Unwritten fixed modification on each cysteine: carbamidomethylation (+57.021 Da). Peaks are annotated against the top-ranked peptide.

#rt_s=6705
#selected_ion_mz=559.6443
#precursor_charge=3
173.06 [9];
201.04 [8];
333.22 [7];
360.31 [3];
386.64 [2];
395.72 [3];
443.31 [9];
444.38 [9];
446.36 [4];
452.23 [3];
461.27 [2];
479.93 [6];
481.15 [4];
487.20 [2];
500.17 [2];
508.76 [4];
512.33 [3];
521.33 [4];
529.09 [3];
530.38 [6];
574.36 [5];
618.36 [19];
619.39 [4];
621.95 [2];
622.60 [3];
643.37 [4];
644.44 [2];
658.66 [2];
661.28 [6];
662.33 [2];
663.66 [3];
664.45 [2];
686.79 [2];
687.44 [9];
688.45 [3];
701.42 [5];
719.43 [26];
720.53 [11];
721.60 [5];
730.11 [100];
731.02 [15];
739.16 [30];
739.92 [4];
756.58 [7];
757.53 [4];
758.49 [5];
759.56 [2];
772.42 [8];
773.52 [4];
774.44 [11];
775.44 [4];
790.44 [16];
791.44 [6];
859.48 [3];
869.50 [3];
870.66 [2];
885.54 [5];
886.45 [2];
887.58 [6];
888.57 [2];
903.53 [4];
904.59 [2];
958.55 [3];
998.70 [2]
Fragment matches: y3 +GEK at 333.22, y4 +I at 446.36, y6 +AT at 618.36, y7 +T at 719.43, y8 +A at 790.44, y8++ at 395.72, y9 +L at 903.53, y9++ at 452.23, y10++ +I at 508.76, y11++ +M at 574.36, y14++ +SEL at 739.16, b6 at 661.28, b7 +I at 774.44, b8 +L at 887.58, b9 +A at 958.55, b9++ at 479.93, y8-H2O at 772.42, y9-H2O at 885.54, y9-H2O++ at 443.31, y14-H2O++ at 730.11, b5-H2O at 512.33, b6-H2O at 643.37, b8-H2O at 869.50, b10-H2O++ at 521.33, a2 at 173.06, y6 M+1 at 619.39, b6-H2O M+1 at 644.44, b6 M+1 at 662.33, y7 M+1 at 720.53, y8-H2O M+1 at 773.52, b7 M+1 at 775.44, y8 M+1 at 791.44, b8-H2O M+1 at 870.66, y9-H2O M+1 at 886.45, b8 M+1 at 888.57, y9 M+1 at 904.59
Match: SISELMILATATIGEK, 99%
Elemental formula: C73H129N17O25S
Calculated mass: 1675.9066 Da
Mass error: +2.6 ppm
Bonds covered: 9 of 15
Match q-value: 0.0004
Organism: Mesomycoplasma hyopneumoniae
Measured neutral mass: 1675.911 Da

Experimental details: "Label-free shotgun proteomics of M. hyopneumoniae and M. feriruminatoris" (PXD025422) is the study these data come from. The study's record names Mesomycoplasma hyopneumoniae 232 and Mycoplasma feriruminatoris. Protease: trypsin. Precursors were fragmented using CID; instrument: LTQ Orbitrap Velos. Fragment tolerance: 0.5 m/z.